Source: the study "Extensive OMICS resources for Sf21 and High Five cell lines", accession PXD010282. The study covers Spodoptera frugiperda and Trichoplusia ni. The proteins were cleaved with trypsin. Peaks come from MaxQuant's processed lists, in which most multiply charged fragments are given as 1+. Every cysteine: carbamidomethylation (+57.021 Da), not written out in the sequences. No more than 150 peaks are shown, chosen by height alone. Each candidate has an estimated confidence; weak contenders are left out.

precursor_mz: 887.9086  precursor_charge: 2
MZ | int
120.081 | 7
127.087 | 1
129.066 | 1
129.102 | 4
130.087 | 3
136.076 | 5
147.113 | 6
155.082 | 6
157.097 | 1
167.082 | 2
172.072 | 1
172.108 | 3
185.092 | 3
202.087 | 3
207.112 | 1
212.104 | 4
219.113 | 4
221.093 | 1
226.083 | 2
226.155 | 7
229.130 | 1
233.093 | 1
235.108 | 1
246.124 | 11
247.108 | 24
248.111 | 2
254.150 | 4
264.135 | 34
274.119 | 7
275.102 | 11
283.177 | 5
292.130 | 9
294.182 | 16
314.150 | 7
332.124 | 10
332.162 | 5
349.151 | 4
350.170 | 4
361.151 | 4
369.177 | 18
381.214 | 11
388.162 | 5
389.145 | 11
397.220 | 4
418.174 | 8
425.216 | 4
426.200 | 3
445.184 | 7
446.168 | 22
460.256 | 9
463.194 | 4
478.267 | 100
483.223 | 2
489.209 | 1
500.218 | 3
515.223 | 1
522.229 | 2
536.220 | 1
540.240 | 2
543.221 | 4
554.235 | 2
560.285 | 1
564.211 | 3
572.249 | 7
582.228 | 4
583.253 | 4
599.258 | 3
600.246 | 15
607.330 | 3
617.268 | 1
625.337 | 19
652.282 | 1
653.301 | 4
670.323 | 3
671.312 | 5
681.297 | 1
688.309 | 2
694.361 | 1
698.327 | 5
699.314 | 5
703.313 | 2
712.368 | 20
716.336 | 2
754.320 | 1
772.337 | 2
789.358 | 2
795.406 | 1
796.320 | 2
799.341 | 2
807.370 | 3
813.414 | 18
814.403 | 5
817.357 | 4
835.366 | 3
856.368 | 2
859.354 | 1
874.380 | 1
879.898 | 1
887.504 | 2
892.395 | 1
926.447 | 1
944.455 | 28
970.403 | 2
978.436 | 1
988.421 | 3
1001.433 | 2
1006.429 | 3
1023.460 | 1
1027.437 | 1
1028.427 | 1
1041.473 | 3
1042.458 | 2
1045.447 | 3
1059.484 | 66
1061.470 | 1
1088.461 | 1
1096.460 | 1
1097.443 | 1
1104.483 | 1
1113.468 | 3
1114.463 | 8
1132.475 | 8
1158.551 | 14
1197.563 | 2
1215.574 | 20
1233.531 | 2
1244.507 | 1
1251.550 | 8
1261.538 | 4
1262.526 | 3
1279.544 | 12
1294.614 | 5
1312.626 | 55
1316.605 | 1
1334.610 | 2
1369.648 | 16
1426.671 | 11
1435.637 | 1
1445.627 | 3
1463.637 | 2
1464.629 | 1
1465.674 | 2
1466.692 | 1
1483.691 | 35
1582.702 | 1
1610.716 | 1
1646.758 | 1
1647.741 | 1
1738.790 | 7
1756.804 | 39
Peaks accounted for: 147.113 = y1; 294.182 = y2; 381.214 = y3; 478.267 = y4; 625.337 = y5; 712.368 = y6; 813.414 = y7; 944.455 = y8; 1059.484 = y9; 1158.551 = y10; 1215.574 = y11; 1312.626 = y12; 1369.648 = y13; 1426.671 = y14; 1483.691 = y15; 1646.758 = y16; 292.130 = b2; 349.151 = b3; 463.194 = b5; 617.268 = b7; 716.336 = b8; 129.102 = y1-H2O; 130.087 = y1-NH3; 460.256 = y4-H2O; 607.330 = y5-H2O; 694.361 = y6-H2O; 795.406 = y7-H2O; 926.447 = y8-H2O; 1041.473 = y9-H2O; 1042.458 = y9-NH3; 1197.563 = y11-H2O; 1294.614 = y12-H2O; 1465.674 = y15-H2O; 274.119 = b2-H2O; 275.102 = b2-NH3; 332.124 = b3-NH3; 388.162 = b4-H2O; 389.145 = b4-NH3; 445.184 = b5-H2O; 446.168 = b5-NH3; 543.221 = b6-NH3; 599.258 = b7-H2O; 600.246 = b7-NH3; 698.327 = b8-H2O; 699.314 = b8-NH3; 1045.447 = b11-H2O; 1132.475 = b12-H2O; 1279.544 = b13-H2O; 1463.637 = b15-H2O; 264.135 = a2; 127.087 = int GP-CO; 155.082 = int GP; 157.097 = int GV; 167.082 = int PS-H2O; 172.072 = int GGG; 185.092 = int PS; 207.112 = int SF-CO; 212.104 = int GGP; 221.093 = int YG; 235.108 = int SF; 254.150 = int PGV; 314.150 = int SFP-H2O; 332.162 = int SFP; 369.177 = int PGVD; 500.218 = int PGVDM; 120.081 = immonium F; 136.076 = immonium Y; 1464.629 = b15-H2O iso1
Matches:
  QYGGGPGVDMTSFPSFK: 99%
Modified residues: none | Molecular formula: C80H115N19O25S | Calculated mass: 1773.8032 Da | Bond coverage: 16 of 16 | Protein match: ATP synthase-coupling factor 6, mitochondrial-like (LOC113506716, A0A7E5WWW9) | Protein positions: 105-121 | Protein's organism: Trichoplusia ni | Order taken from the database: none